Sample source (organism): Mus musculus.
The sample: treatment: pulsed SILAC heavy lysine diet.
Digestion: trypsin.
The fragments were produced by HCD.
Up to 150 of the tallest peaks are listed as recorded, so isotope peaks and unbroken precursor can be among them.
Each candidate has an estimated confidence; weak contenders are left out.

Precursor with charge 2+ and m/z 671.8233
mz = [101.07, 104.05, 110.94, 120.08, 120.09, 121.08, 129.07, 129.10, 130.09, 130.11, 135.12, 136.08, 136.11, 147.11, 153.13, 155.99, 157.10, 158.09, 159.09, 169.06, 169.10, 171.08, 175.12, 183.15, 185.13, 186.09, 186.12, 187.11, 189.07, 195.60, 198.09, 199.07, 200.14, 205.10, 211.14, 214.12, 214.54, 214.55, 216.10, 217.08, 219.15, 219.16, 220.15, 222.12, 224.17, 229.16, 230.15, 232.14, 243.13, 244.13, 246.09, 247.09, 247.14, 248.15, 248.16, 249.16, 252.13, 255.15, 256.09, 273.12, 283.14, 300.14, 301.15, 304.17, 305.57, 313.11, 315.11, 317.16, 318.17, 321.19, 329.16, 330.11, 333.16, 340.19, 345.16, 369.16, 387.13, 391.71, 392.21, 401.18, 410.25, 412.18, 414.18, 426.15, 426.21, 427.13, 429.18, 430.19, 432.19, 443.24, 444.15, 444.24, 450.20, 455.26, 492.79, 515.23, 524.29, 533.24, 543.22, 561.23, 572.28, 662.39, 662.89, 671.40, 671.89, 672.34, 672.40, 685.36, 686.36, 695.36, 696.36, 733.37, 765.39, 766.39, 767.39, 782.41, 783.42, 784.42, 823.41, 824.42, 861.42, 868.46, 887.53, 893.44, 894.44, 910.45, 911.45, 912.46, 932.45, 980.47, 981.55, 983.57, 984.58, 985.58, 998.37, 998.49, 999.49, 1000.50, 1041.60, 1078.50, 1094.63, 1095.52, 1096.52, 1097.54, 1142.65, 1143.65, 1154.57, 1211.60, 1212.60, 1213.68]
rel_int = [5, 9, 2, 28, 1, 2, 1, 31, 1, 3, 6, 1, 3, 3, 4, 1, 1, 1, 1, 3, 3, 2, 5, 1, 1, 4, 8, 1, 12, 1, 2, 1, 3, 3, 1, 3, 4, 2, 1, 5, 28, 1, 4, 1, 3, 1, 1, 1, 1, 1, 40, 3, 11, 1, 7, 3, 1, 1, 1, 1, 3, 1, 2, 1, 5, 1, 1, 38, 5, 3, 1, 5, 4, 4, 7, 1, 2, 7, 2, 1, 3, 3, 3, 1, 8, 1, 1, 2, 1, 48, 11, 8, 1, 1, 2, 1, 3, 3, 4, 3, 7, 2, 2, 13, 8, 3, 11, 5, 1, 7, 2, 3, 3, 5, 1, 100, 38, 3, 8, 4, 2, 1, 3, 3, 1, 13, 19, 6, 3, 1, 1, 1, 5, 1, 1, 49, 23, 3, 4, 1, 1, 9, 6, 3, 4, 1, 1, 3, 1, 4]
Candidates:
1. MGGVSEPLEPNGR | confident, 99%
Mods: none
Monoisotopic mass: 1341.6347 Da
Precursor error: -2.0 ppm
Matched intensity: 60%
From protein: Myeloperoxidase (Mpo, P11247)
Position in protein: 618-630
Measured neutral mass: 1341.632 Da
Labelled peaks:
m/z 175.12: y1
m/z 232.14: y2
m/z 443.24: y4
m/z 572.28: y5
m/z 685.36: y6
m/z 782.41: y7
m/z 391.71: y7^2
m/z 911.45: y8
m/z 998.49: y9
m/z 1154.57: y11
m/z 1211.60: y12
m/z 189.07: b2
m/z 246.09: b3
m/z 345.16: b4
m/z 432.19: b5
m/z 561.23: b6
m/z 158.09: y1-NH3
m/z 329.16: y3-NH3
m/z 426.21: y4-NH3
m/z 765.39: y7-NH3
m/z 893.44: y8-H2O
m/z 414.18: b5-H2O
m/z 543.22: b6-H2O
m/z 317.16: a4
m/z 533.24: a6
m/z 129.10: internal GV-CO
m/z 157.10: internal GV
m/z 169.10: internal VS-H2O
m/z 183.15: internal PL-CO
m/z 187.11: internal VS
m/z 199.07: internal SE-H2O
m/z 211.14: internal PL
m/z 214.12: internal GGV
m/z 217.08: internal SE
m/z 243.13: internal LE
m/z 244.13: internal GVS
m/z 301.15: internal GGVS
m/z 340.19: internal EPL
m/z 104.05: M immonium
m/z 130.11: internal GV-CO isotope
m/z 247.09: b3 isotope
m/z 318.17: a4 isotope
m/z 392.21: y7^2 isotope
m/z 444.24: y4 isotope
m/z 686.36: y6 isotope
m/z 783.42: y7 isotope
m/z 784.42: y7 2nd isotope
m/z 894.44: y8-H2O isotope
m/z 912.46: y8 isotope
m/z 999.49: y9 isotope
m/z 1000.50: y9 2nd isotope
m/z 1212.60: y12 isotope